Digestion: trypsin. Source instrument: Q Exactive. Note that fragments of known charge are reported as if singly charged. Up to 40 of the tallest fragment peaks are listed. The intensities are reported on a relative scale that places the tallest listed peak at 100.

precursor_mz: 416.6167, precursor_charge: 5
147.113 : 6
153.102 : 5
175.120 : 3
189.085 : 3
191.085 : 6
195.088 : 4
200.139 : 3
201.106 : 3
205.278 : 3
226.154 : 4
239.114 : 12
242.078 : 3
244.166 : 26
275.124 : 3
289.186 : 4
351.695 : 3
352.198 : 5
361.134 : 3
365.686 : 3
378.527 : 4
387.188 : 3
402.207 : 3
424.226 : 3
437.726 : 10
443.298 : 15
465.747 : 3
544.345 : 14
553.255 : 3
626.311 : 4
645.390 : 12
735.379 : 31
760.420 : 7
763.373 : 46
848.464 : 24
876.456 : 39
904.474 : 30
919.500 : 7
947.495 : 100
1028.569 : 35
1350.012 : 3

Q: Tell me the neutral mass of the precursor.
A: 2078.047 Da. Working: subtract the proton mass 1.00728 from the m/z, then multiply by 5.

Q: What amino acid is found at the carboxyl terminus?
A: K, lysine.

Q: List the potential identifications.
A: THLHHHLAPMGSDTTAKPK (99%)

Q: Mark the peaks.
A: y(1) (147.113) | internal AK (200.139) | y(2)-H2O (226.154) | b(2) (239.114) | y(2) (244.166) | internal HH (275.124) | b(3) (352.198) | internal GSDT (361.134) | y(8)²⁺ (424.226) | y(4) (443.298) | y(5) (544.345) | b(5) (626.311) | y(6) (645.390) | a(6) (735.379) | y(7) (760.420) | b(6) (763.373) | a(7) (848.464) | b(7) (876.456) | y(9) (904.474) | a(8) (919.500) | b(8) (947.495)

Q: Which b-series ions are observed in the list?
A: b2, b3, b5, b6, b7 and b8.

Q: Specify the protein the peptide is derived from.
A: Sulfotransferase domain-containing protein (NEMVEDRAFT_v1g106239, A7S681), residues 91 to 109.